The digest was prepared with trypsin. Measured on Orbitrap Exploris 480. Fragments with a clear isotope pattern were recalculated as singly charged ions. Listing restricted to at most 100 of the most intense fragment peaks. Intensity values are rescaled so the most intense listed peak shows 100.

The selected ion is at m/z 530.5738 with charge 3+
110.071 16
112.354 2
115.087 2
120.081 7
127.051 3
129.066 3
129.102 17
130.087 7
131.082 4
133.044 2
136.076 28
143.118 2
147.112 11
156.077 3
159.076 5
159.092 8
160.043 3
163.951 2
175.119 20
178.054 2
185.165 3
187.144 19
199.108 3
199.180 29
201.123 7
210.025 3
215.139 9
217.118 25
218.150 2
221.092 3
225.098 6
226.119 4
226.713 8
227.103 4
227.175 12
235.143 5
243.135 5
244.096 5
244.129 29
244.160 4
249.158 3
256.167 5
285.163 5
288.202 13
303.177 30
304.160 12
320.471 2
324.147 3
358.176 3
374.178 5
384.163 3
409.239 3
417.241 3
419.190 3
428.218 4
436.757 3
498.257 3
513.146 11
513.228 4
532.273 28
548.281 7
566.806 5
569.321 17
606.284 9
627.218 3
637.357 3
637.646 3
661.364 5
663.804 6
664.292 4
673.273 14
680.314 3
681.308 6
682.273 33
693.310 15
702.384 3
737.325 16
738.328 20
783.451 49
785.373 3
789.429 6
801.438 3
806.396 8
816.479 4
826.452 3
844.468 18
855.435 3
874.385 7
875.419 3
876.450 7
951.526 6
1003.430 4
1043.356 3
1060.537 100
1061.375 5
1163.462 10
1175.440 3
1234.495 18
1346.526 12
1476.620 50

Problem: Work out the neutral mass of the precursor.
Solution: A neutral mass of 1588.700 Da follows from (m/z − 1.00728) × 3.

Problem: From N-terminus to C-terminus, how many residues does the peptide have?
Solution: Peptide length = 13 residues.

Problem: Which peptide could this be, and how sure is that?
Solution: ILEAC[+57.0215]EHMTSDQR
Estimated probability: 0.99

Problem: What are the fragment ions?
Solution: 110.071 [imm(H)], 133.044 [imm(C(cam))], 175.119 [y1+], 199.180 [a2+], 227.175 [b2+], 303.177 [y2+], 606.284 [y5+], 673.273 [y11-H2O++], 682.273 [y11++], 737.325 [y6+], 874.385 [y7+], 1003.430 [y8+], 1163.462 [y9+], 1234.495 [y10+], 1476.620 [y12+]

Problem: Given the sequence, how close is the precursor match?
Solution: By calculation the m/z is 530.5731, which means an error of +1.4 ppm.

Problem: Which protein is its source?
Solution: Exosome complex component RRP40 (EXOSC3, Q9NQT5), residues 253 to 265.

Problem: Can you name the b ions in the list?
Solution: b2.

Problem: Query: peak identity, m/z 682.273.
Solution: It is y11++ at m/z 682.273: the last 11 residues (EACEHMTSDQR), charge 2+.